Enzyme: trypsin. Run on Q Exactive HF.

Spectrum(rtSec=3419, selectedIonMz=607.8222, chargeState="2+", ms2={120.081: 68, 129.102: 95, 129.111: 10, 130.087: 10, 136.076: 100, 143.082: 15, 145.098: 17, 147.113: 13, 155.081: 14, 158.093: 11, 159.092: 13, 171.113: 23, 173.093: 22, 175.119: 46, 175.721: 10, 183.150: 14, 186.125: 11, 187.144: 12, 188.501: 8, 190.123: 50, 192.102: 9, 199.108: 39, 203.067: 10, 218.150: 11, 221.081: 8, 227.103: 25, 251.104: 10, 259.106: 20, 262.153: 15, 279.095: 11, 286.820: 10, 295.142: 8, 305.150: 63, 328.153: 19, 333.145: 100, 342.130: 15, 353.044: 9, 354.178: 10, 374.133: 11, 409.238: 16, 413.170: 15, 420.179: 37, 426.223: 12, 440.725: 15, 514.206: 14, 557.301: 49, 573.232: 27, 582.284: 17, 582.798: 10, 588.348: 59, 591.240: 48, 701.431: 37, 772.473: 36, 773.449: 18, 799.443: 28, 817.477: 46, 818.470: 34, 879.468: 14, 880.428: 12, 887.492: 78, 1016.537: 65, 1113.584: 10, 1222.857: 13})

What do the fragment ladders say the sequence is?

The 2+ precursor at m/z 607.8222 corresponds to a neutral mass of 1213.630 Da.

y series, reading in from the C-terminus, initial value water plus a proton (19.018):
y1 175.119: +156.101 = R
y2 262.153: +87.034 = S
y ion 588.348: +326.195 = an unread stretch
y ion 701.431: +113.083 = L/I
y ion 772.473: +71.042 = A
y ion 887.492: +115.019 = D
y ion 1016.537: +129.045 = E
y ion 1113.584: +97.047 = P
Gap from the last y ion to MH+: 101.05 = T

Stepping through the b ions from the N-terminus, beginning from a proton (1.007):
b2 199.108: +198.101 = tentatively P + T, order unknown
b3 328.153: +129.045 = E
b5 514.206: +186.053 = tentatively A + D, or E + G, order unknown

Reading, N- to C-terminus: TPEDAL(326.195 Da)SR (unresolved stretches are given as masses). L is written for L/I.

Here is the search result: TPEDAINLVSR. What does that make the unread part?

NLV weighs 326.195, for the gap of 326.195.
Total: 1213.630 Da calculated, 1213.630 Da from the precursor.

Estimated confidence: very strong
Labelled peaks:
y1-NH3+	158.093
a2+	171.113
y1+	175.119
b2+	199.108
y2+	262.153
b3+	328.153
int PED	342.130
int PEDA	413.170
b5+	514.206
y10++	557.301
y5+	588.348
y6+	701.431
y7+	772.473
y8+	887.492
y9+	1016.537
y10+	1113.584